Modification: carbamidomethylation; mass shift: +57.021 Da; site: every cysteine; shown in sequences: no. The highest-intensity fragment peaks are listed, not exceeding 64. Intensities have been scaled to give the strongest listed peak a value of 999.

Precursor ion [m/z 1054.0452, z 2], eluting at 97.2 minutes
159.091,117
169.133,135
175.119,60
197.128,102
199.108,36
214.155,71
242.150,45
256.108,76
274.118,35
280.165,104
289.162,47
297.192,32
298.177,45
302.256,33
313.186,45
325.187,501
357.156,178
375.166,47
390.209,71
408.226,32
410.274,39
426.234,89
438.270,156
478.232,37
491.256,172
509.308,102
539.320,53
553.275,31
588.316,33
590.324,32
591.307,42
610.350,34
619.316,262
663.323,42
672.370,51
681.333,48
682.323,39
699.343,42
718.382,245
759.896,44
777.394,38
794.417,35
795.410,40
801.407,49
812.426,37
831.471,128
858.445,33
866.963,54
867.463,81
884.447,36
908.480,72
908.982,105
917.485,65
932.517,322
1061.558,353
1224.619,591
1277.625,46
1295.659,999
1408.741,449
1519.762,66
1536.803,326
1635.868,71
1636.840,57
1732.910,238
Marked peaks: imm W 159.091, int PV-CO 169.133, y1 175.119, int PV 197.128, int TP 199.108, int QI-CO 214.155, int QI 242.150, b2-H2O 256.108, b2 274.118, int TPV-H2O 280.165, y2 289.162, int TPV 298.177, int QIA 313.186, int PVQ 325.187, b3-H2O 357.156, b3 375.166, y3 390.209, int TPVQ 426.234, int PVQI 438.270, y4 491.256, int PVQIA 509.308, b5-H2O 553.275, y5 619.316, int PVQIAY 672.370, b6-H2O 681.333, b6-NH3 682.323, b6 699.343, y6 718.382, y13-H2O 2+ 759.896, b7-H2O 794.417, b7-NH3 795.410, b7 812.426, y7 831.471, y15-NH3 2+ 858.445, y15 2+ 866.963, y15 2+ isotope 867.463, y16-H2O 2+ 908.480, y16-NH3 2+ 908.982, y16 2+ 917.485, y8 932.517, y9 1061.558, y10 1224.619, y11 1295.659, y12 1408.741, y13-NH3 1519.762, y13 1536.803, y14 1635.868, y15 1732.910
Best hit: WSTPVQIAYETLVQTTNR - 0.99
Modifications: none
Formula: C94H147N25O30
Error: +0.6 ppm
Intensity explained: 92%
Cleavages seen: 16 of 17
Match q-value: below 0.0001
From protein: Uncharacterized protein (Esi_0223_0035, D7FRY6)
Position in protein: 171-188
Protein's organism: Ectocarpus siliculosus
Measured neutral mass: 2106.076 Da

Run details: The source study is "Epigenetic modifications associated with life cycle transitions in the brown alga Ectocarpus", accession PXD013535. Taxonomy: Ectocarpus siliculosus. Experimental condition: strain: Ec32; material: histones from isolated nuclei; extract: acid-extracted histones, SDS-PAGE gel band, protease digest. Cleavage enzyme: trypsin. MS instrument: Q Exactive HF-X | fragmentation: HCD.